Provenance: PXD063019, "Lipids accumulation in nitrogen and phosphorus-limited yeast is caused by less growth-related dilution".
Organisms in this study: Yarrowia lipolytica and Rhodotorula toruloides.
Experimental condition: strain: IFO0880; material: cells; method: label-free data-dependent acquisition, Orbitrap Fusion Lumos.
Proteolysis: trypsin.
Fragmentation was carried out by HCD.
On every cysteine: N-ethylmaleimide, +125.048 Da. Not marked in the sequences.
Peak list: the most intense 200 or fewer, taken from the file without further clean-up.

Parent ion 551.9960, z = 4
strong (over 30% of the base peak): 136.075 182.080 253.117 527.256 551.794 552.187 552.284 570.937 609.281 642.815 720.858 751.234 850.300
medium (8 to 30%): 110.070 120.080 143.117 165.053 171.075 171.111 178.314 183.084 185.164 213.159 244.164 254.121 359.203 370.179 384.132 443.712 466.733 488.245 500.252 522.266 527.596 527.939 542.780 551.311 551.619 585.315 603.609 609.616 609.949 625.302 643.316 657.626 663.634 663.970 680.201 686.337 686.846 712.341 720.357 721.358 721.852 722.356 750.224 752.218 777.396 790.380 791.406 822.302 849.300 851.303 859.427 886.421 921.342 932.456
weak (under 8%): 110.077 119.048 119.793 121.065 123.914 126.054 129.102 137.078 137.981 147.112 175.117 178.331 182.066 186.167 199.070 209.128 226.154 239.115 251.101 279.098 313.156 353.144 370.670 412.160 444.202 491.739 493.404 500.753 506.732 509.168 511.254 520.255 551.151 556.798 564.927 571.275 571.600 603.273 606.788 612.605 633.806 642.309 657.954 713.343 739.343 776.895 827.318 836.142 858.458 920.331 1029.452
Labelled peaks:
110.070: Imm-H
120.080: Imm-F
136.075: Imm-Y
137.078: Imm-Y+i
175.117: y1
199.070: b2-H2O
313.156: y5^2
359.203: y3
370.179: y6^2
384.132: internal-DMH
443.712: y7^2
488.245: y4
491.739: y8-NH3^2
500.252: y8^2
500.753: y8^2+i
527.256: y14^3
556.798: y9^2
570.937: y15^3
571.275: y15^3+i
585.315: y10^2
609.281: y16^3
609.616: y16^3+i
609.949: y16^3+2i
625.302: y5
633.806: y11-H2O^2
642.815: y11^2
643.316: y11^2+i
663.634: y17^3
663.970: y17^3+i
686.337: y12^2
721.852: y13^2
722.356: y13^2+i
739.343: y6
790.380: y14^2
886.421: y7
921.342: b8
1029.452: y18-H2O^2
Peptide call: ESYDMHASN(deam)GILFNHESPR [0.98]
Precursor mass error: -2.0 ppm
Explained intensity: 33%
Bonds covered: 16 of 18
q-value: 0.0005
Neutral mass: 2203.955 Da